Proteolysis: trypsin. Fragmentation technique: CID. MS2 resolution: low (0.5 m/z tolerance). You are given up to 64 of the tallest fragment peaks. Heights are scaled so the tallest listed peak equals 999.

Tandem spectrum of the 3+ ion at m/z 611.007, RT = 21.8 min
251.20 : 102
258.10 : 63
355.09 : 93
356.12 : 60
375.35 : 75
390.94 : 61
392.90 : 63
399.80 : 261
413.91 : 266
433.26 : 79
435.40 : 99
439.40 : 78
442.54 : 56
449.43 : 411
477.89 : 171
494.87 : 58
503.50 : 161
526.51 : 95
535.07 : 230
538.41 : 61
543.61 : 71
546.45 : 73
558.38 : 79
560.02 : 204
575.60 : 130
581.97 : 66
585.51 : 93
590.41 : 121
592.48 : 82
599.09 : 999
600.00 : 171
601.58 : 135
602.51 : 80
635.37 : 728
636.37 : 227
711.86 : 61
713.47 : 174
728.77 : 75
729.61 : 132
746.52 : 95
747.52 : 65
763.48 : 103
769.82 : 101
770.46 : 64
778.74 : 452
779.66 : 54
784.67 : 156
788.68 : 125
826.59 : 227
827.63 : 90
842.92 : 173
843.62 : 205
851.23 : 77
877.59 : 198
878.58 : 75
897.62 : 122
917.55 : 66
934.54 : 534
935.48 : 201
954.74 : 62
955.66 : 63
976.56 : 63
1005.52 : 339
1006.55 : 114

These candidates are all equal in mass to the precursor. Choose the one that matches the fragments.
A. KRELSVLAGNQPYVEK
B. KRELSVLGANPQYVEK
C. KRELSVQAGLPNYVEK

A. Matched b and y ions stand at 22 for A, 18 for B and 9 for C.

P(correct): 99%
Fragment annotation: 375.35 y3 | 538.41 y4 | 635.37 y5 | 763.48 y6 | 877.59 y7 | 439.40 y7²⁺ | 934.54 y8 | 1005.52 y9 | 503.50 y9²⁺ | 560.02 y10²⁺ | 713.47 b6 | 826.59 b7 | 413.91 b7²⁺ | 897.62 b8 | 449.43 b8²⁺ | 954.74 b9 | 477.89 b9²⁺ | 535.07 b10²⁺ | 599.09 b11²⁺ | 778.74 b14²⁺ | 258.10 y2-H2O | 842.92 b15²⁺ or y15-H2O²⁺ | 636.37 y5 isotope | 827.63 b7 isotope | 878.58 y7 isotope | 935.48 y8 isotope | 1006.55 y9 isotope